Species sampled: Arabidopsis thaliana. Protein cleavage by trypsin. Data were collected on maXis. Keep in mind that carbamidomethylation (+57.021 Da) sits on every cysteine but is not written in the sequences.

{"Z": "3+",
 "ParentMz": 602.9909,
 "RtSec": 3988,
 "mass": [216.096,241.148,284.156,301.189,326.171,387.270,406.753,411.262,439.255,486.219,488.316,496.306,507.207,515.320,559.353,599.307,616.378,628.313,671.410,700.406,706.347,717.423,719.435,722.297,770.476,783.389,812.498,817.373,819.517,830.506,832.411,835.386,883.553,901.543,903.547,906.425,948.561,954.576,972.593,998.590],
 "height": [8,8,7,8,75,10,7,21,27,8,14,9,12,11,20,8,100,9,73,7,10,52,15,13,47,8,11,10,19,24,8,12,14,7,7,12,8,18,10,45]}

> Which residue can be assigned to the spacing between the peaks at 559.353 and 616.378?
Subtraction gives 57.025, which matches the residue mass of glycine (G) (57.021).

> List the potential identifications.
SQYLDDIAALTGATVIR
Confidence: near certain

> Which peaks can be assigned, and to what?
616.378 → y6
717.423 → y7
830.506 → y8
559.353 → y5
954.576 → y10-H2O
488.316 → y4
722.297 → b6
507.207 → int YLDD
835.386 → b7
906.425 → b8
812.498 → y8-H2O
817.373 → b7-H2O
387.270 → y3
972.593 → y10
216.096 → b2
901.543 → y9
406.753 → y8-H2O++

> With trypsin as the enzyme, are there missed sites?
No, none.

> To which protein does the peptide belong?
Chaperonin 60 subunit beta 3, chloroplastic (CPN60B3, C0Z361), residues 336 to 352 (shared; other genes: 3).